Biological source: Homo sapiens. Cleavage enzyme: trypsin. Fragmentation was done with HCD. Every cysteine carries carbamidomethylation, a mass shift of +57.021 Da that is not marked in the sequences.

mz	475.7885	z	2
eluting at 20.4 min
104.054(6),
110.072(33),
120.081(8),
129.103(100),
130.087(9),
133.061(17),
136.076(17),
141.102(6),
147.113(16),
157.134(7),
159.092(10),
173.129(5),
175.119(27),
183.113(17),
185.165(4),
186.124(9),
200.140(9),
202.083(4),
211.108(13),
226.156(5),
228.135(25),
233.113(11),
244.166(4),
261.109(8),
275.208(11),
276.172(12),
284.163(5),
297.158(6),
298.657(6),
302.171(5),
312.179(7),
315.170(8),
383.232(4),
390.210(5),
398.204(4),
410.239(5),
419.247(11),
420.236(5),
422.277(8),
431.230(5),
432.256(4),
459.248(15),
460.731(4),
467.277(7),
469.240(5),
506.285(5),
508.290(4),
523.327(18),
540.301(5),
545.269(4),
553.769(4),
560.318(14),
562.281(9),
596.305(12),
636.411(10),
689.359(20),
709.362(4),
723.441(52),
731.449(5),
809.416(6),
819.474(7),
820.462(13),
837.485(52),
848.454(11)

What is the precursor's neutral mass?
Result 949.562 Da; calc: (m/z − 1.00728) × 2.

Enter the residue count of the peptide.
The peptide is 8 residues long.

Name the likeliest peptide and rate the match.
INSLTFKK (99%)

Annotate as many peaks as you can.
y1-H2O at 129.103, y6 at 723.441, y7 at 837.485, b2 at 228.135, y4 at 523.327, y1 at 147.113, y7-NH3 at 820.462, b2-NH3 at 211.108, y7²⁺ at 419.247, y2 at 275.208, y5 at 636.411, a2 at 200.140, y1-NH3 at 130.087, y3 at 422.277, b3 at 315.170, imm. F at 120.081, precursor-NH3²⁺ at 467.277, y7-H2O at 819.474, b3-H2O at 297.158, int(SLT-H2O) at 284.163, int(SLT) at 302.171, b4-H2O at 410.239

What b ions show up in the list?
b2 and b3.

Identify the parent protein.
Dedicator of cytokinesis protein 6 (DOCK6, Q96HP0), residues 1306 to 1313.

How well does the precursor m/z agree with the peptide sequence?
Calculated m/z: 475.7871; error: +2.9 ppm.